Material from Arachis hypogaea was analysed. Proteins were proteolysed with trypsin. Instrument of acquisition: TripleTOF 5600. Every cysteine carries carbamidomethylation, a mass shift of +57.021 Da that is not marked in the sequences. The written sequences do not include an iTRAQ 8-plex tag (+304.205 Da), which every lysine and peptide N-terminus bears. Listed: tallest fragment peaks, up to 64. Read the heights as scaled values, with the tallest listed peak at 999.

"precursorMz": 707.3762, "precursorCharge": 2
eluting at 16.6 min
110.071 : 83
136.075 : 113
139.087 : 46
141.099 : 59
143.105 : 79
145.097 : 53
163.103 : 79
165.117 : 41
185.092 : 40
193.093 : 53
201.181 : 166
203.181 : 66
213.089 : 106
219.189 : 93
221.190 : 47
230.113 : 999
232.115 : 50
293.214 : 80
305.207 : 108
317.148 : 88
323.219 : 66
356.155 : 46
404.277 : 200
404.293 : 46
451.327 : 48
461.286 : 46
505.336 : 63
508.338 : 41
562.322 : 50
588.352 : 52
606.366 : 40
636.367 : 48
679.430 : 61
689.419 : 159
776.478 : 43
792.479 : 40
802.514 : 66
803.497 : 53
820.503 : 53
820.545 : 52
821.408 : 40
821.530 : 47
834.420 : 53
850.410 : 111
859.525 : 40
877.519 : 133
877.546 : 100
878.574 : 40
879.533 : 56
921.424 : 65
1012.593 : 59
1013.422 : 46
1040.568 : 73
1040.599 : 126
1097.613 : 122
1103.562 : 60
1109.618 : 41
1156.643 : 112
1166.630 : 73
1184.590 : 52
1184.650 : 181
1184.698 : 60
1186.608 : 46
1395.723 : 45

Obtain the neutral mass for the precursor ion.
1412.738 Da, calculated as (m/z − 1.00728) × 2.

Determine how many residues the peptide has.
It has 11 residues.

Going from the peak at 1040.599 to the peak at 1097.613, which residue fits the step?
That is a gap of 57.014, so it matches glycine (G) (residue mass 57.021).

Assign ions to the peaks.
  136.075 imm. Y
  185.092 internal SP
  213.089 y2-NH3
  230.113 y2
  317.148 y3
  356.155 y4-H2O
  404.277 b1
  505.336 b2
  606.366 b3
  689.419 b4-H2O
  820.503 b5
  859.525 b6-H2O
  877.519 b6
  1012.593 a7
  1040.599 b7
  1097.613 b8
  1156.643 a9
  1166.630 b9-H2O
  1184.650 b9

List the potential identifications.
* VTTTIGYGSPN | high

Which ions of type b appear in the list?
b1, b2, b3, b5, b6, b7, b8 and b9.

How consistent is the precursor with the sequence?
Expected m/z 707.3800; deviation -5.3 ppm.

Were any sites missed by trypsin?
None.

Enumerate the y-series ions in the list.
y2 and y3.